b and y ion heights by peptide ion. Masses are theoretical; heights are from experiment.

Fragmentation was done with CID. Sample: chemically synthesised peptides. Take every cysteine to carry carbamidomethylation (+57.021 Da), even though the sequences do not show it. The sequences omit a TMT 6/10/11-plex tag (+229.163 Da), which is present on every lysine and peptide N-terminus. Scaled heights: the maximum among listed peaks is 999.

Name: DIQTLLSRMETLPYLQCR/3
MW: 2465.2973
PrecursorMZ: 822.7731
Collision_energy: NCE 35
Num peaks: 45
288.650 11 y4++
335.150 57 y2
345.197 287 b1
370.181 11 y5++
418.708 46 y6++
458.281 138 b2
463.208 34 y3
475.250 46 y7++
525.774 34 y8++
576.292 126 y4
578.848 230 b8++
586.340 184 b3
590.295 34 y9++
644.368 149 b9++
655.815 46 y10++
687.387 287 b4
708.890 827 b10++
733.866 126 y11++
739.356 161 y5
759.413 609 b11++
777.382 161 y12++
800.472 609 b5
815.955 23 b12++
833.924 34 y13++
836.408 861 y6
864.482 184 b13++
890.466 126 y14++
913.556 287 b6
940.990 253 y15++
946.013 643 b14++
949.492 253 y7
1000.588 126 b7
1002.555 321 b15++
1005.019 344 y16++
1050.540 528 y8
1061.561 999 y17++
1066.585 299 b16++
1146.600 230 b17++
1156.689 781 b8
1179.583 149 y9
1287.729 11 b9
1310.623 195 y10
1416.772 23 b10
1517.819 11 b11
1630.904 69 b12

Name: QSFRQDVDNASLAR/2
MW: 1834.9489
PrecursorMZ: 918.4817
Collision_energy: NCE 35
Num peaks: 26
358.229 40 b1
445.261 10 b2
517.309 40 y5
592.329 10 b3
603.309 90 b8++
622.821 10 y11++
631.352 999 y6
660.331 40 b9++
696.355 80 y12++
739.871 80 y13++
746.379 30 y7
748.430 50 b4
795.907 80 b12++
831.426 170 b13++
845.448 579 y8
876.489 30 b5
960.474 40 y9
991.516 639 b6
1088.533 60 y10
1090.584 40 b7
1205.611 899 b8
1319.654 30 b9
1390.691 20 b10
1477.723 10 b11
1590.807 20 b12
1661.844 110 b13

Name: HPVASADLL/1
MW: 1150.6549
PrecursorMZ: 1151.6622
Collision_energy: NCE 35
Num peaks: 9
367.229 170 b1
563.350 130 b3
589.319 10 y6
634.387 130 b4
721.419 80 b5
785.440 320 y8
792.457 120 b6
907.484 999 b7
1020.568 579 b8

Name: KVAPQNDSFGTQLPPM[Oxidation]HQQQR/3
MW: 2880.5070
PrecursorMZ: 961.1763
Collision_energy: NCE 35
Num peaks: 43
431.236 10 y3
470.725 10 y7++
491.826 10 b5++
519.251 180 y8++
559.295 30 y4
575.793 30 y9++
587.428 30 b1
606.361 120 b7++
649.877 40 b8++
686.497 40 b2
690.346 10 y11++
696.354 40 y5
718.857 10 y12++
723.411 50 b9++
751.922 40 b10++
757.534 70 b3
792.391 20 y13++
802.446 50 b11++
835.907 80 y14++
843.389 20 y6
866.475 300 b12++
893.420 10 y15++
923.017 460 b13++
940.442 999 y7
971.544 10 b14++
982.645 20 b5
1020.070 20 b15++
1037.495 380 y8
1062.998 20 y18++
1093.588 20 b16++
1098.516 10 y19++
1148.050 20 y20++
1150.579 40 y9
1162.117 40 b17++
1211.715 70 b7
1226.146 20 b18++
1278.637 10 y10
1290.176 30 b19++
1298.747 20 b8
1354.205 40 b20++
1436.706 20 y12
1445.815 20 b9
1845.027 60 b13

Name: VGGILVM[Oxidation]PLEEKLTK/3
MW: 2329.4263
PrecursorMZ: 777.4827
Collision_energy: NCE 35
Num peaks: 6
376.276 999 y1
474.336 500 y4++
538.858 500 y5++
669.450 500 b5
708.447 999 y8++
1001.605 500 y14++

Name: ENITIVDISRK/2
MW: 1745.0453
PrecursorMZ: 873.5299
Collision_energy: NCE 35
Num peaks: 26
359.213 110 b1
376.276 260 y1
473.256 170 b2
473.798 30 y6++
530.340 10 y7++
532.377 20 y2
580.864 20 y8++
586.340 190 b3
619.409 80 y3
637.406 30 y9++
685.896 130 b10++
687.387 260 b4
694.427 370 y10++
732.493 999 y4
800.472 210 b5
847.520 160 y5
899.540 120 b6
946.588 190 y6
1014.567 869 b7
1059.672 130 y7
1127.651 40 b8
1160.720 280 y8
1214.683 20 b9
1273.804 70 y9
1370.784 160 b10
1387.847 130 y10

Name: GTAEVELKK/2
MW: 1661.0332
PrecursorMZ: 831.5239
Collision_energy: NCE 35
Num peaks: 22
287.192 61 b1
376.276 487 y1
388.239 146 b2
459.276 171 b3
488.334 122 y4++
537.868 329 y5++
588.319 707 b4
602.389 97 y6++
637.908 146 y7++
643.890 560 b8++
687.387 366 b5
688.432 341 y8++
733.534 573 y2
816.430 999 b6
846.618 609 y3
929.514 317 b7
975.660 560 y4
1074.729 536 y5
1203.771 195 y6
1274.808 146 y7
1286.772 353 b8
1375.856 97 y8

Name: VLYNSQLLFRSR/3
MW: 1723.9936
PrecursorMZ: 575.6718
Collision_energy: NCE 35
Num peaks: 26
175.119 79 y1
209.630 11 y3++
262.151 170 y2
283.164 34 y4++
329.239 397 b1
339.706 125 y5++
418.252 79 y3
442.323 999 b2
460.277 102 y7++
503.793 182 y8++
560.815 57 y9++
605.386 885 b3
642.346 182 y10++
678.405 363 y5
719.429 818 b4
732.432 375 b10++
775.948 715 b11++
791.489 204 y6
806.461 284 b5
919.547 34 y7
934.520 500 b6
1006.579 23 y8
1047.604 170 b7
1120.622 11 y9
1160.688 34 b8
1307.756 23 b9

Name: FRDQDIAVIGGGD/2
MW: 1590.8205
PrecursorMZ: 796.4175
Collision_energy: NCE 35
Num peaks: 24
248.088 20 y3
305.109 60 y4
377.239 20 b1
418.193 170 y5
502.772 180 b6++
517.262 70 y6
533.340 30 b2
538.290 480 b7++
588.299 999 y7
644.367 969 b9++
648.367 370 b3
672.877 260 b10++
701.383 509 y8
729.899 470 b12++
776.425 50 b4
891.452 480 b5
944.468 70 y10
1004.536 140 b6
1059.495 30 y11
1075.573 290 b7
1174.642 470 b8
1215.596 20 y12
1287.726 110 b9
1344.747 20 b10

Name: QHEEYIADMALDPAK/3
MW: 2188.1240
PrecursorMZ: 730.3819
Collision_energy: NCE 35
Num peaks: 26
248.147 10 b2++
272.686 10 y3++
312.669 10 b3++
376.276 130 y1
377.190 20 b4++
447.313 20 y2
515.264 20 b6++
544.366 500 y3
545.294 120 y8++
550.782 10 b7++
608.296 120 b8++
637.355 20 y10++
659.393 250 y4
673.816 190 b9++
709.335 589 b10++
718.886 40 y11++
753.373 10 b4
765.877 220 b11++
772.477 90 y5
823.390 999 b12++
843.514 40 y6
847.929 10 y13++
871.917 20 b13++
907.435 50 b14++
916.436 20 b5
1100.557 10 b7